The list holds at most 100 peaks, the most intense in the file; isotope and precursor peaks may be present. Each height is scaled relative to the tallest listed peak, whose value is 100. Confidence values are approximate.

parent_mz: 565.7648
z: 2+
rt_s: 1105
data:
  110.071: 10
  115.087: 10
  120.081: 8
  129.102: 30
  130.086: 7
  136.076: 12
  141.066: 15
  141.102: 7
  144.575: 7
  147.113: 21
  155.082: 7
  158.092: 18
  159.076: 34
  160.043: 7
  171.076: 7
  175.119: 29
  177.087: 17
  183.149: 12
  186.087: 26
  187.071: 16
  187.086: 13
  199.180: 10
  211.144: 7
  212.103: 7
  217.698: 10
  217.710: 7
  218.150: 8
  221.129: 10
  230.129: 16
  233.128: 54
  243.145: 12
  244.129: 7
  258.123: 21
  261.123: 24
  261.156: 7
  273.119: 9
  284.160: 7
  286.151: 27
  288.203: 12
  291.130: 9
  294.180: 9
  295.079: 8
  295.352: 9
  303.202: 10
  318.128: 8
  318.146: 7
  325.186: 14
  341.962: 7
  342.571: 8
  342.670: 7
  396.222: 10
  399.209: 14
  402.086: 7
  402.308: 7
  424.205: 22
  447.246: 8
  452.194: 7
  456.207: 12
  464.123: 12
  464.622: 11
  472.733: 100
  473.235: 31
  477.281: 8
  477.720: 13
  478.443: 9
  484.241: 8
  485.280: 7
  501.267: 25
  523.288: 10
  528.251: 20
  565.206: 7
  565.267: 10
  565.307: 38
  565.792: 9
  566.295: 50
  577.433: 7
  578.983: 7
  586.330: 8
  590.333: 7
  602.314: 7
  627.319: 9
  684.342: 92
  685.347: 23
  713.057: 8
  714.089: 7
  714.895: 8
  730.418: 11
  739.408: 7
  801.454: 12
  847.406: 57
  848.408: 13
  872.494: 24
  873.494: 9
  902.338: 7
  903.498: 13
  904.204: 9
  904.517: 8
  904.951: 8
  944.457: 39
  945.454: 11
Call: GEPYGVESHR
Estimated confidence: almost certain, 99%
Also possible: none found
Modified residues: none; Elemental formula: C48H71N15O17; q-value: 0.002; Taxon: Phaffia rhodozyma; Observed mass: 1129.515 Da; Order taken from the database: G1-E2, S8-H9
Fragment annotation: 472.733 (y8 2+), 684.342 (y6), 847.406 (y7), 944.457 (y8), 159.076 (a2), 473.235 (y8 2+ iso1), 175.119 (y1), 685.347 (y6 iso1), 424.205 (y7 2+), 528.251 (y4), 158.092 (y1-NH3), 187.071 (b2), 399.209 (y3), 848.408 (y7 iso1), 136.076 (imm. Y), 945.454 (y8 iso1), 110.071 (imm. H), 627.319 (y5), 318.146 (int. PYG)

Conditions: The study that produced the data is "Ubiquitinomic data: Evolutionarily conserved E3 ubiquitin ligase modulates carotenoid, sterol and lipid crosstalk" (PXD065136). Sample from Phaffia rhodozyma. Experimental condition: strain: CBS 6938; genotype: wild type; material: cells; time: 12 h culture; extract: K-ε-GG ubiquitin remnant peptide enrichment. Enzymatic digestion was performed using trypsin. Fragmentation was carried out by HCD, with Q Exactive HF-X as the instrument.